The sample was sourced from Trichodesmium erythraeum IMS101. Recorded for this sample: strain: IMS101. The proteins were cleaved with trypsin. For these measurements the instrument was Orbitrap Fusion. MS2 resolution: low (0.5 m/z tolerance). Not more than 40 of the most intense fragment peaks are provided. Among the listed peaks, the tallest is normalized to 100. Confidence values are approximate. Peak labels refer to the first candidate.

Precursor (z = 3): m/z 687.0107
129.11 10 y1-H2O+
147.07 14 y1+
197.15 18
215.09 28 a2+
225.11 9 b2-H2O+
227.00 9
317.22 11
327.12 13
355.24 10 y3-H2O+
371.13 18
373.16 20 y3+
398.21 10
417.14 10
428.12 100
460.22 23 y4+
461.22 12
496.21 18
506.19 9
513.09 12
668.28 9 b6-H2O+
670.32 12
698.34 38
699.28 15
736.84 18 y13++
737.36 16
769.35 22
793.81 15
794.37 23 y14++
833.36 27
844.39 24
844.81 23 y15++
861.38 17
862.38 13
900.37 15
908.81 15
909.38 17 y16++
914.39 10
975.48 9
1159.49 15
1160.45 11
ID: ELETNVALRVEETDSPEK, probable
Formula: C86H143N23O35
Calculated monoisotopic mass: 2058.0117 Da
Share of listed intensity explained: 28%
Bonds covered: 7 of 17
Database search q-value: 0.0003
Protein match: Large ribosomal subunit assembly factor BipA (bipA, Q10WE5)
Position in protein: 338-355
Protein's organism: Trichodesmium erythraeum
Neutral mass: 2058.010 Da
Residues whose order the peaks leave open: E1-L2, V6-D14, P16-E17